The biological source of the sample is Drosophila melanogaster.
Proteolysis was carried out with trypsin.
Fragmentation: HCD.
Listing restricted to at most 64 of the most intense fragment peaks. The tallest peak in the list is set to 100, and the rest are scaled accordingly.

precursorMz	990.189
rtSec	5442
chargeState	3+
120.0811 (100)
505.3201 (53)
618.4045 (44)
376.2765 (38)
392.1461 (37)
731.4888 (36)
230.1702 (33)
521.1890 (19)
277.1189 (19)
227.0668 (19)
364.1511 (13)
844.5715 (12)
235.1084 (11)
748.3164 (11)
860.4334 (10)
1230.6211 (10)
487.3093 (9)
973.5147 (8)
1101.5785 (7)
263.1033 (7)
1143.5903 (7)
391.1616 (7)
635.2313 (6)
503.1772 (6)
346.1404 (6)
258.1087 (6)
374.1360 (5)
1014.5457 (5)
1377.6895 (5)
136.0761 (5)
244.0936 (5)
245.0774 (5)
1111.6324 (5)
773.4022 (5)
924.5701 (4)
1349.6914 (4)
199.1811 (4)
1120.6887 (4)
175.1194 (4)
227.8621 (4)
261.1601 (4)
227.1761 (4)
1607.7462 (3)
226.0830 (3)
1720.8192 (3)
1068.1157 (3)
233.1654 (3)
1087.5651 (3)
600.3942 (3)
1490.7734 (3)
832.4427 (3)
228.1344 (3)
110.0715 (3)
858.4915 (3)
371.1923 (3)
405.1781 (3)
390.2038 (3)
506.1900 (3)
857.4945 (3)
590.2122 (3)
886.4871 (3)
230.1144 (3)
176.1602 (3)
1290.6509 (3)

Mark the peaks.
120.0811  Imm-F
505.3201  y2
618.4045  y3
376.2765  y1
392.1461  b3
731.4888  y4
230.1702  intact tag
521.1890  b4
277.1189  int. FE
227.0668  b2-H2O
364.1511  a3
844.5715  y5
235.1084  int. DF-CO
748.3164  b6
487.3093  y2-H2O
263.1033  int. DF
391.1616  int. FEN
635.2313  b5
503.1772  b4-H2O
258.1087  int. QE
374.1360  b3-H2O
244.0936  int. EN
245.0774  b2
924.5701  y11²⁺
199.1811  int. LL-CO
1120.6887  y7
261.1601  int. FL
227.1761  int. LL
1607.7462  b12
226.0830  int. EN-H2O
1720.8192  b13
233.1654  int. FL-CO
600.3942  y3-H2O
228.1344  int. NL
371.1923  int. ELQ
405.1781  int. QEF
390.2038  int. EFL
506.1900  int. DFEN
230.1144  int. QE-CO

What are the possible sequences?
[Acetyl]-SDFENLSGNDK[TMT6plex]ELQEFLLIEK[TMT6plex]
Conf.: very high

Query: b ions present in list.
b2, b3, b4, b5, b6, b12 and b13.

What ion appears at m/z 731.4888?
m/z: 731.4888 | Ion: y4 | Description: the last 4 residues (LIEK), charge 1+